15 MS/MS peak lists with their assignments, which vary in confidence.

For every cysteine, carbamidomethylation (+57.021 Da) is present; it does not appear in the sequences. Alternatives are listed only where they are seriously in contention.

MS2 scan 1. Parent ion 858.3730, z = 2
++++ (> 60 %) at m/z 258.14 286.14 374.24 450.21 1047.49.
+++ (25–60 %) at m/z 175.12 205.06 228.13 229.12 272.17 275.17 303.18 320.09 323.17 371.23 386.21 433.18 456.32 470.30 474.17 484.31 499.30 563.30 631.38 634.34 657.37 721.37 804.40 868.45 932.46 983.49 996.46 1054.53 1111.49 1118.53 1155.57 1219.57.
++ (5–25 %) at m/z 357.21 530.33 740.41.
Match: LDGMTADQM(diox)SALM(ox)QR
Estimated probability: 0.50
Other candidates: LDGM(ox)TADQM(diox)SALMQR, probability 0.30; LDGM(ox)TADQMSALM(diox)QR, probability 0.05
The peaks do not settle the modification site.
Matched peaks for the leading candidate: y1 at 175.12, b2 at 229.12, a3 at 258.14, b3 at 286.14, y2 at 303.18, y3-CH4SO at 386.21, y3 at 450.21, y4-CH4SO at 499.30, y4 at 563.30, y5 at 634.34, y6-CH4SO at 657.37, y6 at 721.37

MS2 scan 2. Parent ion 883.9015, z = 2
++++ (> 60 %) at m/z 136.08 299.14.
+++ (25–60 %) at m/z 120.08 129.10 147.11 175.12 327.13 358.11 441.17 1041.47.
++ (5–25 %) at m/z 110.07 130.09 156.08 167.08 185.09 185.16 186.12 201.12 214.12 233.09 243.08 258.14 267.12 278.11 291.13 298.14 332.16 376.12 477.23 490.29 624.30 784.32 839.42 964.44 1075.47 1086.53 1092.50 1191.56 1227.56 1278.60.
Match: YYNVSVGTVCFNTDK
Estimated probability: 0.90
Other candidates: none close
Precursor mass error: -5.5 ppm
Stretches of unproven order: S5-V6, G7-V9, N12-D14
Matched peaks: Imm-F at 120.08, y1-H2O at 129.10, y1-NH3 at 130.09, Imm-Y at 136.08, y1 at 147.11, int NV-CO at 186.12, int TV at 201.12, int NV at 214.12, int VGT at 258.14, int YN at 278.11, a2 at 299.14, b2 at 327.13, b3 at 441.17, y4 at 477.23, y5 at 624.30, y6 at 784.32, y9 at 1041.47, y11 at 1227.56
Probable second peptide in the scan: EMDLSVQNNMDTLEK (2+), giving b3 at 376.12, y4 at 490.29, y8 at 964.44, y9 at 1092.50, y10 at 1191.56, y11 at 1278.60

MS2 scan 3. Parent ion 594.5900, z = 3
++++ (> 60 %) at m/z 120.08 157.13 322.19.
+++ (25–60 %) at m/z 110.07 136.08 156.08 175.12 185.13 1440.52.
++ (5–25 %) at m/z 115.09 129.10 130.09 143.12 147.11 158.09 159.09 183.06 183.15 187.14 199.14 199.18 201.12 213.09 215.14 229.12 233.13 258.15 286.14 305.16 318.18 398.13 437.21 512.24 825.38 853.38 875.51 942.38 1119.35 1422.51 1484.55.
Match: ALLPYEQMTMEDFR with a calcium ion in place of two protons (+37.947 Da); the site is not settled
Estimated probability: 0.40
Other candidates: none close
Matched peaks: Imm-F at 120.08, Imm-Y at 136.08, a2 at 157.13, y1-NH3 at 158.09, y1 at 175.12, b2 at 185.13, y2-NH3 at 305.16, y2 at 322.19, y3 at 437.21, a7 at 825.38, b7 at 853.38, y11 at 1484.55

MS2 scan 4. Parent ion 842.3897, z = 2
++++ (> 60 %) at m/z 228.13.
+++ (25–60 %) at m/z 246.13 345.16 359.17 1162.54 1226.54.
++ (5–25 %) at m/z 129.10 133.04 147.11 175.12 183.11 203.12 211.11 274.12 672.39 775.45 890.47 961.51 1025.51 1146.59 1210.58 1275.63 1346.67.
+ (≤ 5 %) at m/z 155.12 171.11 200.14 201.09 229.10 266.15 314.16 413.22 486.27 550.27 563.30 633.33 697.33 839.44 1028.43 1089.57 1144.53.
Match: LNMVPTSDEFGM(ox)AQK
Estimated probability: 0.90
Other candidates: none close
Precursor mass error: +0.3 ppm
Stretches of unproven order: L1-N2, P5-T6, S7-E9, G11-Q14
Matched peaks: y1-H2O at 129.10, y1 at 147.11, a2 at 200.14, b2-NH3 at 211.11, b2 at 228.13, int NMV at 345.16, b3 at 359.17, y5-CH4SO at 486.27, y5 at 550.27, y6-CH4SO at 633.33, y6 at 697.33, y9 at 1028.43, y11-CH4SO at 1162.54, y11 at 1226.54

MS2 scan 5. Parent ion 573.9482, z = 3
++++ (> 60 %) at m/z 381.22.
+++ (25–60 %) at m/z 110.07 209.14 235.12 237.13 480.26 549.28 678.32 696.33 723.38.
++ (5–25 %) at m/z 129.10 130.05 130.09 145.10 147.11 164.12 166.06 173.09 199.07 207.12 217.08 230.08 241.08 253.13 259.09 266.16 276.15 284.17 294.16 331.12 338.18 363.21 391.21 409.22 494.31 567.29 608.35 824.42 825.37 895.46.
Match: HVTAASEEATN(deam)NIPHK
Estimated probability: 0.95
Other candidates: none close
Precursor mass error: +0.2 ppm
Stretches of unproven order: H1-V2
Matched peaks: Imm-H at 110.07, y1-H2O at 129.10, y1-NH3 at 130.09, int TA-CO at 145.10, y1 at 147.11, int TA at 173.09, int SE-H2O at 199.07, int PH-CO at 207.12, a2 at 209.14, int SE at 217.08, int N(deam)N at 230.08, int PH at 235.12, b2 at 237.13, int EE-H2O at 241.08, int EE at 259.09, y2-H2O at 266.16, y2 at 284.17, int TN(deam)N at 331.12, b3 at 338.18, y3-H2O at 363.21, y3 at 381.22, b4-H2O at 391.21, b4 at 409.22, b5 at 480.26, y4 at 494.31, b6-H2O at 549.28, b6 at 567.29, y5 at 608.35, b7-H2O at 678.32, b7 at 696.33, y6 at 723.38, y7 at 824.42, b8 at 825.37, y8 at 895.46

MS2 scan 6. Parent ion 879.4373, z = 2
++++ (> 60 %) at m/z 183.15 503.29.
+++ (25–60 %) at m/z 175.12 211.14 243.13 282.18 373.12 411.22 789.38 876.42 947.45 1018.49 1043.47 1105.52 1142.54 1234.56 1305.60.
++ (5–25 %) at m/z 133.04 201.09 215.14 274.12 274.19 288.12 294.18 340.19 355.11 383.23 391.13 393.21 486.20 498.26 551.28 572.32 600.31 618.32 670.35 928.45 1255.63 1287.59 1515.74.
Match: IEPIAESAASGNN(deam)GATVR
Estimated probability: 0.98
Other candidates: none close
Precursor mass error: +0.5 ppm
Stretches of unproven order: I1-E2, G11-N12, G14-T16
Matched peaks: y1 at 175.12, int PI-CO at 183.15, int AE at 201.09, int PI at 211.14, a2 at 215.14, b2 at 243.13, y2 at 274.19, int PIA at 282.18, int AES at 288.12, b3 at 340.19, int EPIA at 411.22, int PIAES at 498.26, y5 at 503.29, y6-H2O at 600.31, y6 at 618.32, y8 at 789.38, y9 at 876.42, y10 at 947.45, y11 at 1018.49, y12 at 1105.52, y13 at 1234.56, y14-H2O at 1287.59, y14 at 1305.60, y16 at 1515.74

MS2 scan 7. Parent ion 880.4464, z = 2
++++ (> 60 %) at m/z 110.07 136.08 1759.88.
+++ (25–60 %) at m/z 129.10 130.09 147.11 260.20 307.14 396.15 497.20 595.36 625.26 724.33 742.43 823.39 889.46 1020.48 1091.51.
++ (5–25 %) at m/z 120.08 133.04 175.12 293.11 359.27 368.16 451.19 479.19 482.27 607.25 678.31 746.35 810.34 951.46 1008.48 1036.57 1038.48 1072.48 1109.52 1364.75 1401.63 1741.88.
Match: (fo)-ETHTQVVQSAYEVIK
Estimated probability: 0.75
Other candidates: ET(fo)HTQVVQSAYEVIK, probability 0.05
The peaks do not settle the modification site.
Matched peaks for the leading candidate: Imm-H at 110.07, y1-H2O at 129.10, y1-NH3 at 130.09, Imm-Y at 136.08, y1 at 147.11, y2 at 260.20, int YE at 293.11, y3 at 359.27, a3 at 368.16, b3 at 396.15, b4-H2O at 479.19, b4 at 497.20, b5-H2O at 607.25, b5 at 625.26, b6 at 724.33, b7 at 823.39, b8 at 951.46, b9-H2O at 1020.48, y9 at 1036.57, b9 at 1038.48, b10-H2O at 1091.51, b10 at 1109.52, y12 at 1364.75, b12 at 1401.63

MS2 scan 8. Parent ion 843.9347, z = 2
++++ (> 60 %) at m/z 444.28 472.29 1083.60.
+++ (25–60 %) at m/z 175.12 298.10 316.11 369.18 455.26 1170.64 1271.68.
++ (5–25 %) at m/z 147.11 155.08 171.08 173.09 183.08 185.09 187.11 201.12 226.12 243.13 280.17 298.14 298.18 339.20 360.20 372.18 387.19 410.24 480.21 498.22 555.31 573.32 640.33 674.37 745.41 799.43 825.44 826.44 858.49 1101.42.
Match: EADVTSPQLATEPSLK picked at isotope +1
Estimated probability: 0.99
Other candidates: none close
Stretches of unproven order: E1-D3, P7-Q8, P13-L15
Matched peaks: y1 at 147.11, a2 at 173.09, b2-H2O at 183.08, int SP at 185.09, int VT at 201.12, int PQ at 226.12, int PSL-H2O at 280.17, b3-H2O at 298.10, int PSL at 298.18, b3 at 316.11, int PQL at 339.20, int ADVT at 387.19, int PQLA at 410.24, y4 at 444.28, b5-H2O at 498.22, y5-H2O at 555.31, y5 at 573.32, int PQLATE at 640.33, y6 at 674.37, y7 at 745.41, y8 at 858.49, y10 at 1083.60, y11 at 1170.64, y12 at 1271.68

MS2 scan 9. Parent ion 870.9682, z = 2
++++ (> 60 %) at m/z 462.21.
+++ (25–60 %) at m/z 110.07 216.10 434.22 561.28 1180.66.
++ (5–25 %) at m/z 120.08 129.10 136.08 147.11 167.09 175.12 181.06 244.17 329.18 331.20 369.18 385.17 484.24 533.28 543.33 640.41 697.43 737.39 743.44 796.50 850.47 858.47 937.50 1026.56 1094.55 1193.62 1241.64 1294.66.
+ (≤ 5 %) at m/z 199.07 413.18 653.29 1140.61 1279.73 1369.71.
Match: VN(-nh3)AGHVPATDVGPVISPK
Estimated probability: 0.35
Other candidates: none close
Matched peaks: Imm-H at 110.07, y1-H2O at 129.10, y1 at 147.11, y2 at 244.17, y3 at 331.20, int DVGP at 369.18, int PATD at 385.17, a5 at 434.22, b5 at 462.21, int PATDV at 484.24, a6 at 533.28, b6 at 561.28, y6 at 640.41, y7 at 697.43, y8 at 796.50, y12 at 1180.66, y13 at 1279.73

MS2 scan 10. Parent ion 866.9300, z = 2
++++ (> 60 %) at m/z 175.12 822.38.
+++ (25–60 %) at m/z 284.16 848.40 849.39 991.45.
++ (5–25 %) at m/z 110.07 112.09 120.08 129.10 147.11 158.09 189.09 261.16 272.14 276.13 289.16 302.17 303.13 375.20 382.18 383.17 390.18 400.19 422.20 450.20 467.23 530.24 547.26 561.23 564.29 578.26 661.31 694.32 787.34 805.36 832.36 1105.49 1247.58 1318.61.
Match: TSILAAANPAESQW(diox)NK
Estimated probability: 0.85
Other candidates: none close
Precursor mass error: +1.5 ppm
Stretches of unproven order: T1-S2, P9-E11, S12-W14
Matched peaks: y1-H2O at 129.10, y1 at 147.11, b2 at 189.09, y2 at 261.16, b3-H2O at 284.16, b3 at 302.17, y5 at 694.32, y8 at 991.45, y9 at 1105.49, y11 at 1247.58, y12 at 1318.61

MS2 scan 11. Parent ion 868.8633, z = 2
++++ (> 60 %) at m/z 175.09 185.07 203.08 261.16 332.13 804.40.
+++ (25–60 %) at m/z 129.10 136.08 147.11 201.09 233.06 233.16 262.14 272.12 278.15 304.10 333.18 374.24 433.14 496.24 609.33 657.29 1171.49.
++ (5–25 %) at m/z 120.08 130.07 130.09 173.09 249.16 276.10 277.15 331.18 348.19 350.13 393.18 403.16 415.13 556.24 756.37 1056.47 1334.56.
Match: MAEAYN(deam)GENVTYDMK
Estimated probability: 0.98
Other candidates: none close
Precursor mass error: +2.9 ppm
Stretches of unproven order: M1-A2, G7-V10
Matched peaks: y1-H2O at 129.10, y1-NH3 at 130.09, Imm-Y at 136.08, y1 at 147.11, int AE-CO at 173.09, a2 at 175.09, int AE at 201.09, b2 at 203.08, int AEA at 272.12, y2 at 278.15, b3 at 332.13, int AYN(deam) at 350.13, y3 at 393.18, b4 at 403.16, y4 at 556.24, y5 at 657.29, y9 at 1056.47, y10 at 1171.49, y11 at 1334.56

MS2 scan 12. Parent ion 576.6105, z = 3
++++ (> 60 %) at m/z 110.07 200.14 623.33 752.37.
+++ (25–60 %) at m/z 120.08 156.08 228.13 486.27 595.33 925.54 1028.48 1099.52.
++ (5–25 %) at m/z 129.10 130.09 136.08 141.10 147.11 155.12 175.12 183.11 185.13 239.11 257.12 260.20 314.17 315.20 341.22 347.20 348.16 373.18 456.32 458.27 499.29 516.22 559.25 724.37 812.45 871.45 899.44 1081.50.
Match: RSELHEFEALMQTH
Estimated probability: 0.99
Other candidates: none close
Precursor mass error: -0.0 ppm
Stretches of unproven order: R1-E3, M11-Q12
Matched peaks: Imm-H at 110.07, Imm-F at 120.08, y1 at 156.08, int AL at 185.13, y2-H2O at 239.11, y2 at 257.12, int EAL at 314.17, int FEA at 348.16, b3 at 373.18, a4 at 458.27, b4 at 486.27, y4 at 516.22, a5 at 595.33, b5 at 623.33, a6 at 724.37, b6 at 752.37, a7 at 871.45, b7 at 899.44, b8 at 1028.48, b9-H2O at 1081.50, b9 at 1099.52

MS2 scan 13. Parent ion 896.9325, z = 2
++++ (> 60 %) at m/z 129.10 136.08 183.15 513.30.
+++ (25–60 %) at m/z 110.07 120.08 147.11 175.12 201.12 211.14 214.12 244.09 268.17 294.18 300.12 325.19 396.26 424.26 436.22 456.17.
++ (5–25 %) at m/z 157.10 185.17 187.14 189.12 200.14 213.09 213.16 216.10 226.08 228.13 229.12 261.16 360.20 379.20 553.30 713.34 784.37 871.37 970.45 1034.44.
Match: ETSLYNLWAHEWNK picked at isotope +2
Estimated probability: 0.80
Other candidates: none close
Matched peaks: Imm-H at 110.07, y1-H2O at 129.10, Imm-Y at 136.08, y1 at 147.11, b2-H2O at 213.09, y2 at 261.16, b3-H2O at 300.12, y5 at 713.34, y6 at 784.37, y7 at 970.45

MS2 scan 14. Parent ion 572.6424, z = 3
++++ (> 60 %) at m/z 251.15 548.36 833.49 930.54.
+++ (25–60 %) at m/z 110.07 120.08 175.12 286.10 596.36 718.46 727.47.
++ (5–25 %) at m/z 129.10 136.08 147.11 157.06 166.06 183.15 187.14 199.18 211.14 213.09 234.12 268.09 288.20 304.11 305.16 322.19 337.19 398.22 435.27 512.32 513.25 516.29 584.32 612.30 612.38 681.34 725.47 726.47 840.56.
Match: LHFDVSSPN(deam)GILLFR
Estimated probability: 0.90
Other candidates: none close
Precursor mass error: +0.6 ppm
Stretches of unproven order: L1-H2, V5-S7, G10-I11
Matched peaks: Imm-H at 110.07, Imm-F at 120.08, y1 at 175.12, int PN(deam) at 213.09, b2 at 251.15, y2-NH3 at 305.16, y2 at 322.19, b3 at 398.22, y3 at 435.27, b4 at 513.25, y4 at 548.36, b6-H2O at 681.34, y6 at 718.46, y7 at 833.49, y8 at 930.54

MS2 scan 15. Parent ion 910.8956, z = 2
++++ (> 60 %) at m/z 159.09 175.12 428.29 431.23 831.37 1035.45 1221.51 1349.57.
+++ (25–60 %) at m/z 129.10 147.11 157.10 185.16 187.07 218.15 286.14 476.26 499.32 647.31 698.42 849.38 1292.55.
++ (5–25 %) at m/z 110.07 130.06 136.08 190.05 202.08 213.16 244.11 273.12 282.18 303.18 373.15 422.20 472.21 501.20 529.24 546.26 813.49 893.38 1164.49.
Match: VGEWGAGEGEW(ox)TDQQR
Estimated probability: 0.90
Other candidates: none close
Precursor mass error: +0.3 ppm
Stretches of unproven order: V1-G2, G9-E10
Matched peaks: a2 at 129.10, b2 at 157.10, Imm-W at 159.09, y1 at 175.12, int GE at 187.07, int WG at 244.11, b3 at 286.14, y2 at 303.18, int GEW at 373.15, y3 at 431.23, b5 at 529.24, y4 at 546.26, y5 at 647.31, y6-H2O at 831.37, y6 at 849.38, y8 at 1035.45, y9 at 1164.49, y10 at 1221.51, y11 at 1292.55, y12 at 1349.57

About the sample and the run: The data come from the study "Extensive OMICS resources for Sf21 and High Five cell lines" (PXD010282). Organisms in this study: Spodoptera frugiperda and Trichoplusia ni. Protease for the digest: trypsin. The peak lists were processed by MaxQuant, which moves fragments of known charge to their 1+ m/z.